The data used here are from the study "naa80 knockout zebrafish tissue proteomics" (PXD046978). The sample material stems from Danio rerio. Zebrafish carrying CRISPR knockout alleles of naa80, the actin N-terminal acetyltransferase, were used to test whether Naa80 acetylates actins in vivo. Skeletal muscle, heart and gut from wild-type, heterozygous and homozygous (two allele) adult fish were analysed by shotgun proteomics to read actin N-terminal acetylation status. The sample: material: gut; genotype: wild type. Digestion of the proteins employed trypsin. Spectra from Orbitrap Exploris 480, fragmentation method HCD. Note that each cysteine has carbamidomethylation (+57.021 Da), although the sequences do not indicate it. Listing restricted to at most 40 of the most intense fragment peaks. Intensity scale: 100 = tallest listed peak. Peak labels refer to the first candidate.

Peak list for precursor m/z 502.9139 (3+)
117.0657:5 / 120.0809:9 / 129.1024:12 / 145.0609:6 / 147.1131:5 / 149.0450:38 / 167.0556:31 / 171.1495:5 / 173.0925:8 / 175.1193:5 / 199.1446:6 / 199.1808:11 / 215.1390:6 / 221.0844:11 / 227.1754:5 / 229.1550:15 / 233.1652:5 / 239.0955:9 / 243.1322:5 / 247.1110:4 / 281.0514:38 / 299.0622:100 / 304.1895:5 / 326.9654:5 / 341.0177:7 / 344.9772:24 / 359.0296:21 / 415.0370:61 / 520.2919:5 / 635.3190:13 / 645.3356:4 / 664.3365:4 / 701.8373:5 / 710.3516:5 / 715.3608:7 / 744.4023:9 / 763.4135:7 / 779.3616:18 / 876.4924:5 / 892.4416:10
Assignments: {"y1+": 175.12, "y4+": 520.29, "y5+": 635.32, "y6+": 763.41, "y7+": 876.49, "y12++": 710.35, "b2+": 145.06, "y12-NH3++": 701.84, "a2+": 117.07}
Proposed peptide: SGNENELKDMITR (probable)
Mods: none | Molecular formula: C60H103N19O24S | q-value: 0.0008 | Protein: Alpha-amylase (amy2a, Q6P5J0) | Position in protein: 88-100 | Species: Danio rerio | Neutral mass: 1505.720 Da | Stretches of unproven order: N3-E6, M10-T12